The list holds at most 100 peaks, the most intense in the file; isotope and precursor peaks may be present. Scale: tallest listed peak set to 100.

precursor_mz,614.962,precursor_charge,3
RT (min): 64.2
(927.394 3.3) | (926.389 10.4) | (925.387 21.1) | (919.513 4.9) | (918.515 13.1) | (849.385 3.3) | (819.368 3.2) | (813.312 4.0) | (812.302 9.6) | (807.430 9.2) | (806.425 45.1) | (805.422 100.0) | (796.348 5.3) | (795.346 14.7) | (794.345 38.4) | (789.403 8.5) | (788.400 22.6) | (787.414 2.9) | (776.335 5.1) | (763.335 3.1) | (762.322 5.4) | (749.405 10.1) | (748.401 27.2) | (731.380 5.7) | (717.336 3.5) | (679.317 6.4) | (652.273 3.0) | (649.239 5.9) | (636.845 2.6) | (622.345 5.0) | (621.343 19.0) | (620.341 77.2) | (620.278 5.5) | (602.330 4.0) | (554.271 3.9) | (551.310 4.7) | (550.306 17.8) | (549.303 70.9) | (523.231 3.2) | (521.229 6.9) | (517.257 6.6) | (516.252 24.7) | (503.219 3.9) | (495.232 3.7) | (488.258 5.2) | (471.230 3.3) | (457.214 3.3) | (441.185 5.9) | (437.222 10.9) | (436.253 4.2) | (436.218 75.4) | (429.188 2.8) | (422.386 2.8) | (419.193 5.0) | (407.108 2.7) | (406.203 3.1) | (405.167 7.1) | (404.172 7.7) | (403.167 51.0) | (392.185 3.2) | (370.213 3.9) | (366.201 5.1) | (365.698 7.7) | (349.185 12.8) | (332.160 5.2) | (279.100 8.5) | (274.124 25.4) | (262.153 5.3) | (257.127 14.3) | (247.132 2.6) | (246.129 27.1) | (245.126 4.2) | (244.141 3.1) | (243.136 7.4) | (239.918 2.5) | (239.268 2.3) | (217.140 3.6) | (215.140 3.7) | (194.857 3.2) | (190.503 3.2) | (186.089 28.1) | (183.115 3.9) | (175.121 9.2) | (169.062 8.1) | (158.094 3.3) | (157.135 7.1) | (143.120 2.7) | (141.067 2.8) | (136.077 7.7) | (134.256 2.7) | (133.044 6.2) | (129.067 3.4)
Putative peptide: C(cam)LEIYDMIGQAISSSR (0.99)
PTMs: carbamidomethylation on C1 | Cleavages seen: 14 of 15 | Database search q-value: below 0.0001 | Observed mass: 1841.864 Da | Order not fixed by the main ion series: C1-L2
Peaks accounted for: 133.044 a1; 136.077 imm Y; 158.094 y1-NH3; 175.121 y1; 186.089 internal GQ; 215.140 internal LE-CO; 243.136 internal LE; 244.141 y2-H2O; 245.126 y2-NH3; 246.129 a2; 247.132 a2 M+1; 257.127 internal GQA; 262.153 y2; 274.124 b2; 279.100 internal YD; 332.160 y3-NH3; 349.185 y3; 365.698 y7-H2O^2; 366.201 y7-H2O^2 M+1; 370.213 internal IGQA; 392.185 internal IYD; 403.167 b3; 404.172 b3 M+1; 406.203 internal EIY; 419.193 y4-NH3; 436.218 y4; 437.222 y4 M+1; 488.258 a4; 516.252 b4; 517.257 b4 M+1; 521.229 internal EIYD; 549.303 y5; 550.306 y5 M+1; 551.310 y5 M+2; 602.330 y6-H2O; 620.341 y6; 621.343 y6 M+1; 622.345 y6 M+2; 679.317 b5; 731.380 y7-NH3; 748.401 y7; 749.405 y7 M+1; 776.335 b6-H2O; 787.414 y8-H2O; 788.400 y8-NH3; 789.403 y8-NH3 M+1; 794.345 b6; 795.346 b6 M+1; 796.348 b6 M+2; 805.422 y8; 806.425 y8 M+1; 807.430 y8 M+2; 918.515 y9; 919.513 y9 M+1; 925.387 b7; 926.389 b7 M+1; 927.394 b7 M+2

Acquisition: Protein digestion was performed with trypsin. Recorded with HCD fragmentation (instrument: Orbitrap Exploris 480).